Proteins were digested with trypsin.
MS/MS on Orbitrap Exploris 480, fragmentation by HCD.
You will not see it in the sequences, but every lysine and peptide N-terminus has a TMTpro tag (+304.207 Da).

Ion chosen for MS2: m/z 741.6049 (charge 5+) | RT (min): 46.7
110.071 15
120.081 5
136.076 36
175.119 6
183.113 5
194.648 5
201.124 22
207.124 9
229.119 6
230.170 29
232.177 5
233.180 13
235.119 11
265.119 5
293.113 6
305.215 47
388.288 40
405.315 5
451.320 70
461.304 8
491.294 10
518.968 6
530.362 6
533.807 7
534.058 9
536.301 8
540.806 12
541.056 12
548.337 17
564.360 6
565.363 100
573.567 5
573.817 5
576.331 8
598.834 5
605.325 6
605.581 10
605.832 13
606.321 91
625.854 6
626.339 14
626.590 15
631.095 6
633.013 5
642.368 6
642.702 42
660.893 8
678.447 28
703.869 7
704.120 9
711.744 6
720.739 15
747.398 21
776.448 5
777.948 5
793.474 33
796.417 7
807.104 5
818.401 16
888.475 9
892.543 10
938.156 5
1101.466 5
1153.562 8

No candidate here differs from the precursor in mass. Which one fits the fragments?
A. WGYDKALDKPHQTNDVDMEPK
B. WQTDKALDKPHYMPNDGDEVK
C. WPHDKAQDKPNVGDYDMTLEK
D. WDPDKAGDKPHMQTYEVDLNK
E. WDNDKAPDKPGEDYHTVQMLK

(D)
b and y ions matched to peaks: 2 for A, 2 for B, 2 for C, 14 for D and 3 for E.

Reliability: almost certain
Labelled peaks: 565.363 (y2); 606.321 (b2); 451.320 (y1); 305.215 (intact tag); 642.702 (b9+++); 136.076 (immonium Y); 793.474 (y4); 678.447 (y3); 201.124 (internal EV-CO); 747.398 (b8++); 548.337 (y2-NH3); 818.401 (b4); 110.071 (immonium H); 720.739 (b11+++); 235.119 (internal PH); 892.543 (y5); 491.294 (b1); 207.124 (internal PH-CO); 888.475 (internal PDKAGD); 293.113 (internal YE); 625.854 (b5++); 229.119 (internal EV); 530.362 (internal KP); 265.119 (internal TY); 776.448 (y4-NH3); 938.156 (b16+++); 807.104 (b13+++)